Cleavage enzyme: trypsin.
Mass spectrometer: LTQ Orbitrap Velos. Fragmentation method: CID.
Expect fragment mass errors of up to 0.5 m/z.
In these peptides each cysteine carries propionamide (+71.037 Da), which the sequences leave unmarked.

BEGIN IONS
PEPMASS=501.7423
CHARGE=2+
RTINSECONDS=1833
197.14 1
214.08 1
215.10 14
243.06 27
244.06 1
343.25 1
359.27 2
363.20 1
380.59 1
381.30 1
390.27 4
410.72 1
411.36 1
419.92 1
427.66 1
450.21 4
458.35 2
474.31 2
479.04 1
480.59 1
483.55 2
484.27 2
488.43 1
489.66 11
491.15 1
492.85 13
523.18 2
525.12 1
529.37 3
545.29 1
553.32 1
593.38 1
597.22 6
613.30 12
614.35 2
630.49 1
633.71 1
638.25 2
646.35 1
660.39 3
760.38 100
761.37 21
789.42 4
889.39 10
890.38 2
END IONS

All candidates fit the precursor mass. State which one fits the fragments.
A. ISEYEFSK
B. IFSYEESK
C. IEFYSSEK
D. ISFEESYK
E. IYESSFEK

Option: C; peptide: IEFYSSEK. Matched fragment ions of the b and y series: 3 for A, 2 for B, 9 for C, 1 for D and 4 for E.

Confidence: high
Explained peaks: a2 (215.10), b2 (243.06), b3 (390.27), y4 (450.21), parent-H2O++ (492.85), y5 (613.30), y5 isotope (614.35), y6 (760.38), y6 isotope (761.37), y7 (889.39), y7 isotope (890.38)